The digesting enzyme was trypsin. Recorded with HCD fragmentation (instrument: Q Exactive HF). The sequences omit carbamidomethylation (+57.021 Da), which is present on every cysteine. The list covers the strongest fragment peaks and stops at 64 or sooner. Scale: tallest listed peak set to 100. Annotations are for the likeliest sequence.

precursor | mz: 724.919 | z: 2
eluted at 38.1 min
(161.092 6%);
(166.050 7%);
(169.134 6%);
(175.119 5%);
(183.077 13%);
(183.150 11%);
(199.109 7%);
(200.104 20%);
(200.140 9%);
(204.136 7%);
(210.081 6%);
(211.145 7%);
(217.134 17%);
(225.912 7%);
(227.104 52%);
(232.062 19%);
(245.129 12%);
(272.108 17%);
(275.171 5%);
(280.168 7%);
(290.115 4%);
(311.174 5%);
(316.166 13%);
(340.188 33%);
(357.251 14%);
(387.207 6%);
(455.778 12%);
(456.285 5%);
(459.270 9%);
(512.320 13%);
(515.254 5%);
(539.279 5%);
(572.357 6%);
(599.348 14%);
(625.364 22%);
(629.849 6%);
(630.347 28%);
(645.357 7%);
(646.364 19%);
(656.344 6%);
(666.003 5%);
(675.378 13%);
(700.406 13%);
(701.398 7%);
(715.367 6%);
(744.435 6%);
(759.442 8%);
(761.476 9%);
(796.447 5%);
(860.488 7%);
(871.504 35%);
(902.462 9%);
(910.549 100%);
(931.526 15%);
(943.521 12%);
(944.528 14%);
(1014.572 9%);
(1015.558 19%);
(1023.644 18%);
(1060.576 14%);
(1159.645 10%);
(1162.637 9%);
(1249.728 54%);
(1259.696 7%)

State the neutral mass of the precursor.
1447.823 Da. Working: subtract the proton mass 1.00728 from the m/z, then multiply by 2.

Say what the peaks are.
y1: 175.119
b2-NH3: 183.077
b2: 200.104
PEL internal: 340.188
y9++: 455.778
y5: 459.270
y10++: 512.320
b5: 539.279
y6: 572.357
y12++: 625.364
y7: 700.406
y9: 910.549
y10: 1023.644
y12: 1249.728

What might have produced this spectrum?
AQPELPIQIGGGIR
Confidence: almost certain, 99%

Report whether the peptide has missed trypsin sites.
Zero missed sites.

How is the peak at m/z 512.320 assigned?
What appears at m/z 512.320 is y10++, namely the last 10 residues (LPIQIGGGIR), charge 2+.